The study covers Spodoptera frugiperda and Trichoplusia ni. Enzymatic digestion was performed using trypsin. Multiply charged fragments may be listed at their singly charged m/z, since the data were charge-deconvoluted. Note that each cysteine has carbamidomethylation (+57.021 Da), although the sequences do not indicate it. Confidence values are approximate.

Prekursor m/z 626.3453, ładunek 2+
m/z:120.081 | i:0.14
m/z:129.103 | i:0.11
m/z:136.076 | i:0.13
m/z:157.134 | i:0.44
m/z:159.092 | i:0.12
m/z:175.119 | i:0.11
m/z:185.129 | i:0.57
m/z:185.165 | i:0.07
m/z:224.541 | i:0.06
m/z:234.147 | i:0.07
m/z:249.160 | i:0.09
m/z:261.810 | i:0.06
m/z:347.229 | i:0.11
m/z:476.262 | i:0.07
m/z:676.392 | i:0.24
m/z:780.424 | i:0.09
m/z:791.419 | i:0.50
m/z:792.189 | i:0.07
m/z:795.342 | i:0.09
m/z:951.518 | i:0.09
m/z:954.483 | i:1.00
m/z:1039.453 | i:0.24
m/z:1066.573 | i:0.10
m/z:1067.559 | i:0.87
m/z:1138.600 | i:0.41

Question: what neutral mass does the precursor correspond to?
1250.676 Da, obtained as 2 × (m/z − 1.00728).

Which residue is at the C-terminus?
Lysine, K.

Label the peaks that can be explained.
129.103 y1-H2O, 136.076 immonium Y, 157.134 a2, 185.129 b2, 347.229 y3, 476.262 y4, 676.392 y6, 791.419 y7, 954.483 y8, 1067.559 y9, 1138.600 y10

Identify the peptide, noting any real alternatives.
- IALYDSIESLK (prob. 0.99)

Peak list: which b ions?
b2.